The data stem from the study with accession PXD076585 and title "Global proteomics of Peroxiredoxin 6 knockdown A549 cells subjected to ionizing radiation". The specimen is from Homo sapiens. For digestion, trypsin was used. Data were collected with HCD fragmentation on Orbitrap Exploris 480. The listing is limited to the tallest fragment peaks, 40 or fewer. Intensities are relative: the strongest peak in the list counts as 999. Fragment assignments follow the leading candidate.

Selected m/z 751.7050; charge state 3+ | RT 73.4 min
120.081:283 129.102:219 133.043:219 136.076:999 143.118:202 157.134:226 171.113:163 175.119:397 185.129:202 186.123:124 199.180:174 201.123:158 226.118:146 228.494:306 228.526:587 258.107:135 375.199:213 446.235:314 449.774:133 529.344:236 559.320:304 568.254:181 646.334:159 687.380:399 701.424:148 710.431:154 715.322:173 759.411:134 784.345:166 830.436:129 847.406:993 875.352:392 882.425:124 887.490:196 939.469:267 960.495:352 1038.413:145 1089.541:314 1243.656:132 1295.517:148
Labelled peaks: 882.425 y8, 646.334 b5, 759.411 b6, 887.490 b8, 129.102 y1-H2O, 120.081 imm(F), 136.076 imm(Y)
Candidate sequences:
  YFHVVIAGPQD(+57.02)SPFEGGTFK (0.20)
  YFHVVIAGPQDSPFE(+57.02)GGTFK (0.15)
The doubt is over which residue is modified.
Observed mass: 2252.093 Da